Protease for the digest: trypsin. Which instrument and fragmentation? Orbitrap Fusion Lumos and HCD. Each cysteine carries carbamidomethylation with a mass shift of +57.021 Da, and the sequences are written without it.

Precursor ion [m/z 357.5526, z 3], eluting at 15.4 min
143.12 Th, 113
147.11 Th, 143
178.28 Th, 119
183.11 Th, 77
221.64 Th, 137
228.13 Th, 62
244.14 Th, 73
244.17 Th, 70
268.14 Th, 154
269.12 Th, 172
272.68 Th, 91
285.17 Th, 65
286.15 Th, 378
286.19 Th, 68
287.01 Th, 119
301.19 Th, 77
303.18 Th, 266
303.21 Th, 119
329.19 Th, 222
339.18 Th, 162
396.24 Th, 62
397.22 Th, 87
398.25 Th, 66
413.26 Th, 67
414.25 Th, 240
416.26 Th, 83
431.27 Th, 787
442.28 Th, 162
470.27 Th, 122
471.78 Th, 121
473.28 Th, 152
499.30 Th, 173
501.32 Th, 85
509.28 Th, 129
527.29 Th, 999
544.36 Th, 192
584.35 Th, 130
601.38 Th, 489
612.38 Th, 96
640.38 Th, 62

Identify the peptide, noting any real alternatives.
* ERALGLQRK (0.99)

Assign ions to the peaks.
y1 147.11
y2 303.21
y3 431.27
y4 544.36
y4++ 272.68
y5 601.38
y5++ 301.19
b2 286.15
b4 470.27
b5 527.29
b6 640.38
y2-NH3 286.19
y3-H2O 413.26
y3-NH3 414.25
y5-NH3 584.35
b2-H2O 268.14
b2-NH3 269.12
b3-H2O 339.18
b5-H2O 509.28
a3 329.19
a4 442.28
a5 499.30
a6 612.38
int(QR) 285.17
int(LQR) 398.25

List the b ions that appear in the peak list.
b2, b4, b5 and b6.

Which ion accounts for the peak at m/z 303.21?
m/z 303.21, ion y2, the last 2 residues (RK), charge 1+.